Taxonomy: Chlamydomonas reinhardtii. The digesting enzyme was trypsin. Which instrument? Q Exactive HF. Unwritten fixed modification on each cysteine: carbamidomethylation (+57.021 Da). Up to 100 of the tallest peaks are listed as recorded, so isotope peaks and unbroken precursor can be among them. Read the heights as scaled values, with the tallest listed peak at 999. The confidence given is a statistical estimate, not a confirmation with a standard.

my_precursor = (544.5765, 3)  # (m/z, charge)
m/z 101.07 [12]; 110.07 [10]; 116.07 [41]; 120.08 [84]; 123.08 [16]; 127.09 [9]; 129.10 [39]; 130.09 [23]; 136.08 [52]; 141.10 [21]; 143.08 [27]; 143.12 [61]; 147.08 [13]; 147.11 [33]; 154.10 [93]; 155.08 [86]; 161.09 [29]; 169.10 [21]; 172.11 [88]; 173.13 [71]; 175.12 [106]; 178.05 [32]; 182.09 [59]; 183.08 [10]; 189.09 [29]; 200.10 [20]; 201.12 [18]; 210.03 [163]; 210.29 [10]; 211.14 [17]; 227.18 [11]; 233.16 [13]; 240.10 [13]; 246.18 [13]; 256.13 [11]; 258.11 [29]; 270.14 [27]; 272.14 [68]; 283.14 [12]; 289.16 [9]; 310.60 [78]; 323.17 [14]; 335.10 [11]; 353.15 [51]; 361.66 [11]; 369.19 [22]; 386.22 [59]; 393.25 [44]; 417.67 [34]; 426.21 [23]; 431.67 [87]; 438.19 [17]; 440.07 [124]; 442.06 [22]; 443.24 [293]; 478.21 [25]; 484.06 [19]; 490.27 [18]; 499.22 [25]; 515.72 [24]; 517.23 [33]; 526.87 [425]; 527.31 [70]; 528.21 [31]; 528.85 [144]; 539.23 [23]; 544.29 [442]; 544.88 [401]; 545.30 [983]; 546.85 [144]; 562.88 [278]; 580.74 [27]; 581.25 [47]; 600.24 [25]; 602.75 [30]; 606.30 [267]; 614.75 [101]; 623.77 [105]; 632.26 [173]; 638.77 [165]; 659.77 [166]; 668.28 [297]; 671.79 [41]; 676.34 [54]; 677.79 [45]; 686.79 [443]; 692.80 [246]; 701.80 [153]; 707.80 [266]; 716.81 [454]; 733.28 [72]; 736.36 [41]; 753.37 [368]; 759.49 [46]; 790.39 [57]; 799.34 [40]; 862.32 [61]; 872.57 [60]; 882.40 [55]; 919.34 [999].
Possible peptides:
1) QAPASSGIEFYGPNR with a calcium ion in place of two protons (+37.947 Da) (unlocalised) | 0.90
Protein match: Chlorophyll a-b binding protein, chloroplastic (LhcII-1.3, Q93WL4); Protein positions: 31-45; Precursor neutral mass: 1630.708 Da
Assigned peaks: 175.12 y1, 289.16 y2, 386.22 y3, 443.24 y4, 606.30 y5, 753.37 y6, 517.23 y8²⁺, 668.28 y12²⁺, 716.81 y13²⁺, 478.21 y13³⁺, 200.10 b2, 272.14 y2-NH3, 369.19 y3-NH3, 426.21 y4-NH3, 580.74 y10-NH3²⁺, 659.77 y12-NH3²⁺, 707.80 y13-H2O²⁺, 182.09 b2-H2O, 183.08 b2-NH3, 101.07 a1, 172.11 a2, 256.13 int PAS, 120.08 immonium F, 136.08 immonium Y